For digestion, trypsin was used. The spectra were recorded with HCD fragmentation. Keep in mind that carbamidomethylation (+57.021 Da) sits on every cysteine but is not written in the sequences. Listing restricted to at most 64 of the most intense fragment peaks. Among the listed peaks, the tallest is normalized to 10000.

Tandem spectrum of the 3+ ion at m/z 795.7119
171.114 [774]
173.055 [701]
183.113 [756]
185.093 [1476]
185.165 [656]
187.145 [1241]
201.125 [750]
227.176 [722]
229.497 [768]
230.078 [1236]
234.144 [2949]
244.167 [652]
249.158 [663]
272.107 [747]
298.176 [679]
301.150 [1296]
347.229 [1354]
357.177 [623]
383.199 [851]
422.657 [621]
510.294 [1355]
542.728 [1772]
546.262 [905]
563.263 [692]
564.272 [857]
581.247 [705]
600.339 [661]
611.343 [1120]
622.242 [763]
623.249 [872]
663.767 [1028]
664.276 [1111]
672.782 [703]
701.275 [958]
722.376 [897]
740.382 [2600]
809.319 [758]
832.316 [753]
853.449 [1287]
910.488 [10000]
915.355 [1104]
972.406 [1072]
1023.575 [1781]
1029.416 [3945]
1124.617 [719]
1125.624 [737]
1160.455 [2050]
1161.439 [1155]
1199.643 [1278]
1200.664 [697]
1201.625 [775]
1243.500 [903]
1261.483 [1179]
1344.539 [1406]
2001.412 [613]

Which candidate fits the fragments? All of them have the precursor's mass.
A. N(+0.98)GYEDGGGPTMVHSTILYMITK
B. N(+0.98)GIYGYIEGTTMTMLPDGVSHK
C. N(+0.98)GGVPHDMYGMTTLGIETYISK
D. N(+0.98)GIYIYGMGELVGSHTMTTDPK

The answer is C. A count of matched b and y ions gives 1 for A, 1 for B, 16 for C and 2 for D.

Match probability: 98%
Annotation: internal LG = 171.114 | b2 = 173.055 | internal IS-H2O = 183.113 | internal IS = 201.125 | b3 = 230.078 | y2 = 234.144 | y3 = 347.229 | y4 = 510.294 | b6 = 563.263 | y5 = 611.343 | b12-H2O++ = 622.242 | b13-H2O++ = 672.782 | internal PHDMYG = 701.275 | y6-H2O = 722.376 | y6 = 740.382 | b8 = 809.319 | y8 = 910.488 | b9 = 972.406 | y9 = 1023.575 | b10 = 1029.416 | y10 = 1124.617 | y10 M+1 = 1125.624 | b11 = 1160.455 | b12-H2O = 1243.500 | b12 = 1261.483 | b13-H2O = 1344.539